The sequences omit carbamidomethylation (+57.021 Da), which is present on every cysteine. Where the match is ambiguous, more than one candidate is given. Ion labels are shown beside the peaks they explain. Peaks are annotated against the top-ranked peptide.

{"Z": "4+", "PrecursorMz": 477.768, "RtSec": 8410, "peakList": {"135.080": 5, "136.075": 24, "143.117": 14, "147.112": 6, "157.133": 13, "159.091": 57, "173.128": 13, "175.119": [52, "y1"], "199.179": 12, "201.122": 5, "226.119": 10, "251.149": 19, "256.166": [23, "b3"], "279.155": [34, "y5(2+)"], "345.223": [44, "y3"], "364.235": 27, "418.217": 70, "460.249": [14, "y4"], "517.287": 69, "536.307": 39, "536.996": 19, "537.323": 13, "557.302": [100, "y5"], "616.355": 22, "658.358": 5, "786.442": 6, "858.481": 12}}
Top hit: AAILVANKIDNIDPDVAR (highly likely, 90%)
Modifications: none
Formula: C83H142N24O27
Calculated monoisotopic mass: 1907.0476 Da
Share of listed intensity explained: 37%
Bonds covered: 5 of 17
Protein: GTPase Der (der, Q88PJ3)
Position in protein: 112-129
Protein's organism: Pseudomonas putida

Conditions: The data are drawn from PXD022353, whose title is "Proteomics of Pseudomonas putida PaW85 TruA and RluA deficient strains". The sample was prepared from Pseudomonas putida KT2440. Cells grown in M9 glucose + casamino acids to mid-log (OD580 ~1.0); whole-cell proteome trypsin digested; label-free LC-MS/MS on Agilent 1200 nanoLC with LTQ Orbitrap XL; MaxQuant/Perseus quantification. Conditions of this sample: strain: PaW85 (KT2440 isogenic); material: whole cells; genotype: rluA deletion; medium: M9 glucose + casamino acids; time: mid-log phase. Digestion was done with trypsin. Recorded on LTQ Orbitrap XL.